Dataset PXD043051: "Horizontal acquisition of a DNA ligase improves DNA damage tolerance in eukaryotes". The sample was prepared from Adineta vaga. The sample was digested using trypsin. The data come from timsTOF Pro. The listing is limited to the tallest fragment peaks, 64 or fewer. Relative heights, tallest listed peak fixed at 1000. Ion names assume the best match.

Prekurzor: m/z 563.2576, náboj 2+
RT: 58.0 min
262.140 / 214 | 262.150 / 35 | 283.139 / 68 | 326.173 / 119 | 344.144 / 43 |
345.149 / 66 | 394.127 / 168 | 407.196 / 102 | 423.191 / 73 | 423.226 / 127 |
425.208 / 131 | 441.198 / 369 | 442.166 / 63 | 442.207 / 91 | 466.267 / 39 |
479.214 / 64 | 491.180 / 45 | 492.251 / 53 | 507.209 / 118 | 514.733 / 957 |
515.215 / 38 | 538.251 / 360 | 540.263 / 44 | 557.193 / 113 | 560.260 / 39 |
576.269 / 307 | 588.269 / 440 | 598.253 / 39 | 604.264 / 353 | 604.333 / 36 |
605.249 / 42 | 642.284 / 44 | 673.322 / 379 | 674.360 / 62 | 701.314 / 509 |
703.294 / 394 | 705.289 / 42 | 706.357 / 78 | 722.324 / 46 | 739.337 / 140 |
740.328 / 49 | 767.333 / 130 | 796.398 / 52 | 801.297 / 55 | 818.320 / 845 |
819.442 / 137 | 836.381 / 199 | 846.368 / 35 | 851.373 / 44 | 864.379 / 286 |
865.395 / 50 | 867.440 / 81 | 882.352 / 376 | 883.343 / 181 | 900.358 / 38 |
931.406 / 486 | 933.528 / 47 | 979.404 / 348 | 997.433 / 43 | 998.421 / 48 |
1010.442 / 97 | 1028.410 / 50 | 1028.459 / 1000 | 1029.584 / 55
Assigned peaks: 262.140 (y2+), 425.208 (y3+), 588.269 (y4+), 703.294 (y5+), 818.320 (y6+), 931.406 (y7+), 1028.459 (y8+), 514.733 (y8++), 423.226 (b4+), 538.251 (b5+), 701.314 (b6+), 864.379 (b7+), 979.404 (b8+), 407.196 (y3-H2O+), 801.297 (y6-NH3+), 1010.442 (y8-H2O+), 846.368 (b7-H2O+), 673.322 (a6+), 836.381 (a7+), 326.173 (internal PLD), 344.144 (internal LDD), 394.127 (internal DDY), 441.198 (internal PLDD), 507.209 (internal LDDY), 557.193 (internal DDYY), 604.264 (internal PLDDY)
Peptide matches:
  PPLDDYYDK | 0.99
PTMs: none
Elemental formula: C52H72N10O18
Bond coverage: 8 of 8
Observed mass: 1124.501 Da
Cleavage: one end was not made by the enzyme
Order not shown by the fragments: none